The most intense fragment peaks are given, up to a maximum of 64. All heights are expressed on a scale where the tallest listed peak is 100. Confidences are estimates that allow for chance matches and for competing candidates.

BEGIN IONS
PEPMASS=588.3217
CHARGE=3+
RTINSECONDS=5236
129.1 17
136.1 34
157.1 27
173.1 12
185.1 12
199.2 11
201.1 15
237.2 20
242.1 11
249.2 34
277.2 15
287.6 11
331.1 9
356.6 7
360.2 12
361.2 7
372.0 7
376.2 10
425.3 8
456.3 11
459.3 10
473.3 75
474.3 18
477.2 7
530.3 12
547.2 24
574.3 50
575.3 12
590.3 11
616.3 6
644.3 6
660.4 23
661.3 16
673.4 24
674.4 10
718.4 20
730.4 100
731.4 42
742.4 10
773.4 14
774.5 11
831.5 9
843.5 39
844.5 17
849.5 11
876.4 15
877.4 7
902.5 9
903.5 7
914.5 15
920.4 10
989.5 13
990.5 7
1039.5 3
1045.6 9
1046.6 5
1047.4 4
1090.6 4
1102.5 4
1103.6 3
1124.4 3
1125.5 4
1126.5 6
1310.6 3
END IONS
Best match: YLTVLQMAIGVTPSNR, probability 99%
Modifications: none | Intensity explained: 69% | Bonds covered: 11 of 15 | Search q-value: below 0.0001 | Taxon: Mus musculus | Precursor neutral mass: 1761.943 Da | Stretches of unproven order: Y1-L2, T3-V4, S14-R16
Peak annotations: 730.4 y(7)+, 473.3 y(4)+, 574.3 y(5)+, 731.4 y(7)+ M+1, 843.5 y(8)+, 249.2 a(2)+, 136.1 imm(Y), 157.1 y(1)-H2O+, 673.4 y(6)+, 718.4 b(6)+, 237.2 y(4)++, 474.3 y(4)+ M+1, 844.5 y(8)+ M+1, 914.5 y(9)+, 277.2 b(2)+, 575.3 y(5)+ M+1, 360.2 b(3)-H2O+, 287.6 y(5)++, 849.5 b(7)+, 590.3 b(5)+, 456.3 y(4)-NH3+, 459.3 b(4)-H2O+, 674.4 y(6)+ M+1, 920.4 b(8)+, 376.2 y(3)+, 831.5 b(7)-H2O+, 902.5 b(8)-H2O+, 1045.6 y(10)+, 477.2 b(4)+, 644.3 y(12)++, 1046.6 y(10)+ M+1, 1090.6 b(10)+

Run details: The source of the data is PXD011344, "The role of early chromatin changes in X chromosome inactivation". The sample was sourced from Mus musculus. enzyme=trypsin. Acquired on Orbitrap Fusion with HCD. The fragment scans are low resolution (about ±0.5 m/z).